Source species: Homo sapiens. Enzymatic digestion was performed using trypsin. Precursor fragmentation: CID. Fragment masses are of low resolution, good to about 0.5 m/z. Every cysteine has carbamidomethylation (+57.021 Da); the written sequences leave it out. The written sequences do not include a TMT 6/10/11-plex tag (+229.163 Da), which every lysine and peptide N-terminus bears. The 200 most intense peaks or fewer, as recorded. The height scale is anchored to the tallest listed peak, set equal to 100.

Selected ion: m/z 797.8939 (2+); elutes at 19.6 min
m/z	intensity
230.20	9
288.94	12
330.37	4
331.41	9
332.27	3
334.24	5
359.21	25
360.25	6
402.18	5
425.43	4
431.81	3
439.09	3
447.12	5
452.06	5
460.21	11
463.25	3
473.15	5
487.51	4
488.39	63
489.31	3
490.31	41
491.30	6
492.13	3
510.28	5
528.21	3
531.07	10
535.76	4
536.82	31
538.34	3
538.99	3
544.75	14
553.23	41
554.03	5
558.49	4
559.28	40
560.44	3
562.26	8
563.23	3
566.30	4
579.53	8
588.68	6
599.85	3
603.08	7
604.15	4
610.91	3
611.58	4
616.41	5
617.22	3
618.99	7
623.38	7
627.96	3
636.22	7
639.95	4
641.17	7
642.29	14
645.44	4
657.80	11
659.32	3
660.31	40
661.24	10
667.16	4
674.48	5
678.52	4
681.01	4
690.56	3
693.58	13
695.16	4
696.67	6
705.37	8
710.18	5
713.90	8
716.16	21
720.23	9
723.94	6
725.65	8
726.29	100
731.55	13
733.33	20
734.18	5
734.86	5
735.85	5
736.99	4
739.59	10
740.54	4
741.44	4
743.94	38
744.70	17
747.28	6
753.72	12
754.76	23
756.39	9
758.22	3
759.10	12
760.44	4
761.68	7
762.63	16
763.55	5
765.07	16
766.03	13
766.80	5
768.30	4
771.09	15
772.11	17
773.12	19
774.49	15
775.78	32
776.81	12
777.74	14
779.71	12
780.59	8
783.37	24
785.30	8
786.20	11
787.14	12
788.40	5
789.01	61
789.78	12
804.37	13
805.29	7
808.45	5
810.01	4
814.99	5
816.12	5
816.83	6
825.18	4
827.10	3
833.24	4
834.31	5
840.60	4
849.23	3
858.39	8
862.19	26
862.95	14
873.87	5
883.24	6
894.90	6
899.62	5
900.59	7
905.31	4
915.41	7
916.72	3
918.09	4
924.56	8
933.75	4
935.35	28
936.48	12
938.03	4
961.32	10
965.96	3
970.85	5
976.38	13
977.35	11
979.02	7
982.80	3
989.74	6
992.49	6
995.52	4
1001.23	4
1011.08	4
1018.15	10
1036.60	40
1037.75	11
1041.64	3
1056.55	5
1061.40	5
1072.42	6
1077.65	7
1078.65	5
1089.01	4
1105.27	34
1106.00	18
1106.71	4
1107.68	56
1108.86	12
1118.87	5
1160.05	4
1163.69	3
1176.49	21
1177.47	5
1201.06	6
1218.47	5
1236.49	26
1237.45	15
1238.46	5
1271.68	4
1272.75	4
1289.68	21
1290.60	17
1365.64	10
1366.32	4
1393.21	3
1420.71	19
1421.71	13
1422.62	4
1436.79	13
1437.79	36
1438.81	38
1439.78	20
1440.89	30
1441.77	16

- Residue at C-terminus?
  The residue is arginine (R).

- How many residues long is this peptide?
  Residue count: 12.

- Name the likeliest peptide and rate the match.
  EEATMANEALMR [0.99]

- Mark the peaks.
  359.21  b1
360.25  b1+i
460.21  a2
488.39  b2
489.31  b2+i
490.31  y4
491.30  y4+i
559.28  b3
560.44  b3+i
642.29  b4-H2O
660.31  b4
661.24  b4+i
733.33  y6
734.18  y6+i
789.01  precursor-H2O^2
804.37  y7
805.29  y7+i
935.35  y8
936.48  y8+i
976.38  b7
1036.60  y9
1037.75  y9+i
1105.27  b8
1107.68  y10
1108.86  y10+i
1176.49  b9
1177.47  b9+i
1236.49  y11
1237.45  y11+i
1271.68  b10-H2O
1289.68  b10
1290.60  b10+i
1420.71  b11
1421.71  b11+i